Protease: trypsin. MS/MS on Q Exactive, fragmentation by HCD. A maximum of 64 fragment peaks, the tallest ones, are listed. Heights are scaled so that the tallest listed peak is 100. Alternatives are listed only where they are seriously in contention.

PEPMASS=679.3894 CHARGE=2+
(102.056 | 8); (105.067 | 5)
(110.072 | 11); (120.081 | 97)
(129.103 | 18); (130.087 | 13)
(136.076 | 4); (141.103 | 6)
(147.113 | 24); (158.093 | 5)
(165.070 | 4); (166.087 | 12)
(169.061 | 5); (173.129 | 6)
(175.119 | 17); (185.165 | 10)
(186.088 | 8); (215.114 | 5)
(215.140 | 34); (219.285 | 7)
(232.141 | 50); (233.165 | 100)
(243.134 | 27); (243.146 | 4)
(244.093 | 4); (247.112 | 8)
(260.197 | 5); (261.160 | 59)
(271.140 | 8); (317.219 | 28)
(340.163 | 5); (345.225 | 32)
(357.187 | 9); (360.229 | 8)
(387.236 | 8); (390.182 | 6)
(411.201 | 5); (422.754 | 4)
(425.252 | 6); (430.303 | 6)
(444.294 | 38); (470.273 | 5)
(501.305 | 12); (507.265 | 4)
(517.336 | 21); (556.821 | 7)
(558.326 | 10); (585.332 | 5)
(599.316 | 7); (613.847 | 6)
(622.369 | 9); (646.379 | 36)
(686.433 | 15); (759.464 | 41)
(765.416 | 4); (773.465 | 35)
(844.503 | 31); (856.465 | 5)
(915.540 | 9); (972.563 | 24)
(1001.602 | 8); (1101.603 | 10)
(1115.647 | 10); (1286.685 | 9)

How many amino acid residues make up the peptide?
A total of 11 residues.

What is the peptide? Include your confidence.
IENK[+114.0429]IESIGLK
Reliability: 99%
Lower-ranked matches: -

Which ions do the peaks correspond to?
| m/z | ion |
|---|---|
| 102.06 | E immonium |
| 129.10 | y1-H2O |
| 130.09 | y1-NH3 |
| 147.11 | y1 |
| 215.14 | a2 |
| 243.13 | b2 |
| 260.20 | y2 |
| 317.22 | y3 |
| 430.30 | y4 |
| 470.27 | NK[+114.0429]I internal |
| 501.31 | y8++ |
| 517.34 | y5 |
| 558.33 | y9++ |
| 599.32 | b4 |
| 613.85 | y10-H2O++ |
| 646.38 | y6 |
| 759.46 | y7 |
| 1001.60 | y8 |
| 1115.65 | y9 |

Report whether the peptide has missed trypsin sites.
None present.

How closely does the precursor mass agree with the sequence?
Expected m/z 679.3879; deviation +2.2 ppm.